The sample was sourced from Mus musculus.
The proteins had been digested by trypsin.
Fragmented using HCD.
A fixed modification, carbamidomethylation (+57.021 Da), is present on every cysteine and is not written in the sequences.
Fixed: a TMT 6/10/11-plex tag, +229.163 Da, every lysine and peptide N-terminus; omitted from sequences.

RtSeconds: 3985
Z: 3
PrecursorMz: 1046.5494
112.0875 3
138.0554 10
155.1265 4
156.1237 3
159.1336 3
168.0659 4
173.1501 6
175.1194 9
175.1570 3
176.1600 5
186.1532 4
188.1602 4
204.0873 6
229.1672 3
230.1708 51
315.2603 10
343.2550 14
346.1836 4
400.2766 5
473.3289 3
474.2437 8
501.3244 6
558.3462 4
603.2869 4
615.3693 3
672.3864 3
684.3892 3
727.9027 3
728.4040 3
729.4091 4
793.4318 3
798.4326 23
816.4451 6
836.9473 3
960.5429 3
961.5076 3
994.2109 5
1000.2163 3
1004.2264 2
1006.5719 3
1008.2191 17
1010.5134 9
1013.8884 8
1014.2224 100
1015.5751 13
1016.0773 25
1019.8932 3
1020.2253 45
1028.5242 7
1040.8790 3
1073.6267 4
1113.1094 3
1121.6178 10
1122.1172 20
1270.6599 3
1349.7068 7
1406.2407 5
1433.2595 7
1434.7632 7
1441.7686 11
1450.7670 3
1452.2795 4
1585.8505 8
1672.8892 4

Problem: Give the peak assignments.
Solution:
mz,ion
175.1194,y1
346.1836,y3
474.2437,y4
603.2869,y5
960.5429,y6
1073.6267,y7
1585.8505,y12
793.4318,y12++
1672.8892,y13
836.9473,y13++
1015.5751,y14++
1121.6178,y16++
343.2550,b1
400.2766,b2
501.3244,b3
558.3462,b4
615.3693,b5
672.3864,b6
729.4091,b7
1006.5719,y14-H2O++
1113.1094,y16-NH3++
798.4326,b8-H3PO4
1010.5134,b10-H3PO4
684.3892,b11-H3PO4++
727.9027,b12-H3PO4++
1433.2595,b23-H3PO4++
315.2603,a1
473.3289,a3
1013.8884,prec-H3PO4+++
1040.8790,prec-NH3+++
112.0875,Imm-R-NH3
230.1708,whole tag
728.4040,b12-H3PO4++ isotope
1016.0773,y14++ isotope
1122.1172,y16++ isotope

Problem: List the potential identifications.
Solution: LGTGGGGS(+79.97)PDKSPSAQELKEQGNR
P(correct): 0.99

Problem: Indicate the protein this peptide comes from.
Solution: E3 ubiquitin-protein ligase CHIP (Stub1, Q9WUD1), residues 13 to 36.